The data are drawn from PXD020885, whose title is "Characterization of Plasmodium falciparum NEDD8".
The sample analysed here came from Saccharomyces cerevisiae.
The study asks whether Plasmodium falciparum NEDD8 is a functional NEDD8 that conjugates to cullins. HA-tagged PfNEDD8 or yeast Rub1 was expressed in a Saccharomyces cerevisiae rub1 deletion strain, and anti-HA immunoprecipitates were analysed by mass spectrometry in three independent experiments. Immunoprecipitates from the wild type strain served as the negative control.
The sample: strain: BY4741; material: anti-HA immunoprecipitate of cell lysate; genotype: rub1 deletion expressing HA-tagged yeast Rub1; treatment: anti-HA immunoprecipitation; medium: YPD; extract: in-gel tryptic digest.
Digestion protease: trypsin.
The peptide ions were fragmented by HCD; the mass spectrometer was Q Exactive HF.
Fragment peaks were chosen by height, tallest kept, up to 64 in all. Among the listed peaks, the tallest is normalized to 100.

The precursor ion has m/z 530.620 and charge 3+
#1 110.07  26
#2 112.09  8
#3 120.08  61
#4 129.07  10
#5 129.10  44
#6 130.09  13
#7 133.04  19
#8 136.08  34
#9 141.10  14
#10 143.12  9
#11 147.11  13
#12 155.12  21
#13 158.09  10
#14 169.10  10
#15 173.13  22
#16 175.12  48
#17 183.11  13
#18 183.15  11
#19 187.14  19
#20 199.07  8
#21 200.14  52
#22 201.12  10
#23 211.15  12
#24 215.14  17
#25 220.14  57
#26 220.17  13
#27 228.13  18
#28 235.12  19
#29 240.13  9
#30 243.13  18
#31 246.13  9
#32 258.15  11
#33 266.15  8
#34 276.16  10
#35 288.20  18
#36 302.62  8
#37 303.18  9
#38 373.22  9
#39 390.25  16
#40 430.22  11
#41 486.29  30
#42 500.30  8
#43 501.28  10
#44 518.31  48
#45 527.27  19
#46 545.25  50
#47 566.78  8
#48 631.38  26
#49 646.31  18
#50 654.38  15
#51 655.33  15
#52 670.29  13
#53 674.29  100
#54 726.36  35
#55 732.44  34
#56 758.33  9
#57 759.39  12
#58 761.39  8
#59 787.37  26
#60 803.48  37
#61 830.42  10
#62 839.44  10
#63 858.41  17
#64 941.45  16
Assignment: RLC(cam)DEIATIQSKR
Reliability: very strong
Could also be: nothing close
Calculated monoisotopic mass: 1588.8355 Da
Cleavages seen: 9 of 12
Observed mass: 1588.838 Da
Peaks accounted for:
mz,ion
175.12,y(1)
390.25,y(3)
518.31,y(4)
631.38,y(5)
732.44,y(6)
803.48,y(7)
430.22,b(3)
545.25,b(4)
674.29,b(5)
787.37,b(6)
858.41,b(7)
158.09,y(1)-NH3
373.22,y(3)-NH3
500.30,y(4)-H2O
501.28,y(4)-NH3
941.45,b(8)-H2O
830.42,a(7)
112.09,immonium R-NH3
133.04,immonium C(cam)